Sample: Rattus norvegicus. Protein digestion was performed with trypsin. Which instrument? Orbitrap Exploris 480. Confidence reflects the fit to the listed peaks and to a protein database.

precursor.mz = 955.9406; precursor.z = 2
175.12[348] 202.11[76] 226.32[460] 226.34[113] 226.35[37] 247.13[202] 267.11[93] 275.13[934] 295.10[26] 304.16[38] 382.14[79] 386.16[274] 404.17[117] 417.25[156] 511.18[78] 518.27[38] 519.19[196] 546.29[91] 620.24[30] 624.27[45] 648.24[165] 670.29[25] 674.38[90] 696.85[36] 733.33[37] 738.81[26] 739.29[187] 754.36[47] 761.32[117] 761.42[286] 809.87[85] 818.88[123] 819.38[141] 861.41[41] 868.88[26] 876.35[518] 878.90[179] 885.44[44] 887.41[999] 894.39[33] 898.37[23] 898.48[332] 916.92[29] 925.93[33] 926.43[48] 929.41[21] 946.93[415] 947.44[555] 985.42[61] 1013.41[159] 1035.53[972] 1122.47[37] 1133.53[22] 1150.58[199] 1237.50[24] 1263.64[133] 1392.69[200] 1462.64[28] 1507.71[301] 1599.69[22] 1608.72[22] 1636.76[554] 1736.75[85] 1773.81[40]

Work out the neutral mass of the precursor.
The value is 1909.867 Da, the product of (m/z − 1.00728) and 2.

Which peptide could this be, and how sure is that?
HHEDEIDHHSKEIER, probability 99%

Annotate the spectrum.
y1+ = 175.12, y2+ = 304.16, y3+ = 417.25, y4+ = 546.29, y5+ = 674.38, y6+ = 761.42, y7+ = 898.48, y8+ = 1035.53, y8++ = 518.27, y10+ = 1263.64, y11+ = 1392.69, y11++ = 696.85, y12+ = 1507.71, y12++ = 754.36, y13+ = 1636.76, y13++ = 818.88, y14+ = 1773.81, y14++ = 887.41, b2+ = 275.13, b3+ = 404.17, b4+ = 519.19, b5+ = 648.24, b6+ = 761.32, b7+ = 876.35, b8+ = 1013.41, b10+ = 1237.50, b14+ = 1736.75, b14++ = 868.88, y9-NH3+ = 1133.53, y13-H2O++ = 809.87, y14-NH3++ = 878.90, b3-H2O+ = 386.16, b12-H2O++ = 738.81, a2+ = 247.13, a5+ = 620.24, a6+ = 733.33, a8+ = 985.42, prec-H2O++ = 946.93, prec-NH3++ = 947.44, int. HE = 267.11, int. HED = 382.14, int. HEDE = 511.18, y13++ M+1 = 819.38

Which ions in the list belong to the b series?
b2, b3, b4, b5, b6, b7, b8, b10 and b14.

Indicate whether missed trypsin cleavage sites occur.
1 found, after K11.

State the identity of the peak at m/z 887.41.
The annotation at m/z 887.41 is y14++, which stands for the last 14 residues (HEDEIDHHSKEIER), charge 2+.